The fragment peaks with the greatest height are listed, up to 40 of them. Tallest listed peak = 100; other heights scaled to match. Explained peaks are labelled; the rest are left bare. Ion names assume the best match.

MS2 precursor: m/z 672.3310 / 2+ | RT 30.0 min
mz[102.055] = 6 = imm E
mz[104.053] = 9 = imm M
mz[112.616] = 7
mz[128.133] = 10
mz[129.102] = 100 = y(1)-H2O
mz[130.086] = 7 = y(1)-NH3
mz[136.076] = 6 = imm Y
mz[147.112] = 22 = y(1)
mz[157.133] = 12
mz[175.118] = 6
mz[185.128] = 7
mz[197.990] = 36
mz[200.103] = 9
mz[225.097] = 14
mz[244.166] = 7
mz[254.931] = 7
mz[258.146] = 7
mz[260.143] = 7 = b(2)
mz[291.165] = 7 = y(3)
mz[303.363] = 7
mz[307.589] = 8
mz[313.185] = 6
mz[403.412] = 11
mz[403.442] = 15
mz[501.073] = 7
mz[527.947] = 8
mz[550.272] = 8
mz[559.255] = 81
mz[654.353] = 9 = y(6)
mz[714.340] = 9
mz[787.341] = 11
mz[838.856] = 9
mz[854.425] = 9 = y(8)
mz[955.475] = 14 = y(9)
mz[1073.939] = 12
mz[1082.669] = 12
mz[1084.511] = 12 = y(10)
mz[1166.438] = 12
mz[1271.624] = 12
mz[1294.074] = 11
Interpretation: MKETAESYLGSK
Chance of being right: 0.99
Lower-ranked matches: -
Modified residues: none
Formula: C57H94N14O21S
Calculated mass: 1342.6439 Da
Error: +2.7 ppm
Share of listed intensity explained: 36%
Bonds covered: 6 of 11
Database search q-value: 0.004
Protein: Putative heat shock protein 70 (Hsp70) (A0A3Q0KK62)
Location: 151-162
Observed mass: 1342.647 Da
Order not fixed by the main ion series: M1-K2, A5-E6, S7-L9, G10-S11

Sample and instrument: The origin of the sample is Schistosoma mansoni. Recorded for this sample: material: esophageal fragment of adult worm; time: adult, 45 days after mouse infection. Proteins were digested with trypsin. These spectra were measured on Q Exactive HF.